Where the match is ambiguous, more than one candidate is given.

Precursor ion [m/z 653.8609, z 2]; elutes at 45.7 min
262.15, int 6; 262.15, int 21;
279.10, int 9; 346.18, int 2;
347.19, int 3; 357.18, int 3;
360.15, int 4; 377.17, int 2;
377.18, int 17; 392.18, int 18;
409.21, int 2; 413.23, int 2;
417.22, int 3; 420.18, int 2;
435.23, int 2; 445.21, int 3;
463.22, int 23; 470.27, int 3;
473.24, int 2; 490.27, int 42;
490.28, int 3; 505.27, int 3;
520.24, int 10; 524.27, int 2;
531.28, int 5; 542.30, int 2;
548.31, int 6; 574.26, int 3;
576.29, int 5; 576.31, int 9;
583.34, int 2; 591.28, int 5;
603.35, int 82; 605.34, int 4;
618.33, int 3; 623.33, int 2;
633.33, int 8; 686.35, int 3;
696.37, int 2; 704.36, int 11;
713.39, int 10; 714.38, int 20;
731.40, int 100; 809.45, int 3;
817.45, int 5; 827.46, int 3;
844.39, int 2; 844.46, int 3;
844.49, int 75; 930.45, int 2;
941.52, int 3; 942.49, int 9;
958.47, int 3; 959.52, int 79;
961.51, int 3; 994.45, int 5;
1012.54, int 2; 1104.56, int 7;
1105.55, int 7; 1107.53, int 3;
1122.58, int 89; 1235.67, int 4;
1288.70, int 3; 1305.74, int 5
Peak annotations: 262.15 -> y2, 377.18 -> y3, 490.27 -> y4, 603.35 -> y5, 731.40 -> y6, 844.49 -> y7, 959.52 -> y8, 1122.58 -> y9, 1235.67 -> y10, 618.33 -> y10 2+, 463.22 -> b4, 576.31 -> b5, 704.36 -> b6, 817.45 -> b7, 360.15 -> y3-NH3, 473.24 -> y4-NH3, 713.39 -> y6-H2O, 714.38 -> y6-NH3, 827.46 -> y7-NH3, 941.52 -> y8-H2O, 942.49 -> y8-NH3, 1104.56 -> y9-H2O, 1105.55 -> y9-NH3, 445.21 -> b4-H2O, 686.35 -> b6-H2O, 435.23 -> a4, 548.31 -> a5, 357.18 -> internal DLQ, 392.18 -> internal LYD, 470.27 -> internal DLQI, 505.27 -> internal LYDL, 520.24 -> internal YDLQ
Assignment: ALYDLQIIDSR
Confidence: 0.99
Elemental formula: C58H95N15O19; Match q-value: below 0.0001; Taxon: Chryseobacterium nematophagum; Measured neutral mass: 1305.707 Da; Stretches of unproven order: S10-R11

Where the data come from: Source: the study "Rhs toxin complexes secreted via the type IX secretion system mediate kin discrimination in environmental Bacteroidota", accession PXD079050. The sample under study is from Chryseobacterium nematophagum. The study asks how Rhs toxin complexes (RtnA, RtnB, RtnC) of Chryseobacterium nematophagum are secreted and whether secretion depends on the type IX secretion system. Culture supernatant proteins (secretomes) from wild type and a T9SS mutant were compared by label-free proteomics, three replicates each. Sample conditions: material: culture supernatant (secreted proteins); time: overnight culture; extract: TCA precipitation. Digestion of the proteins employed trypsin. The mass spectrometer used for acquisition was timsTOF HT.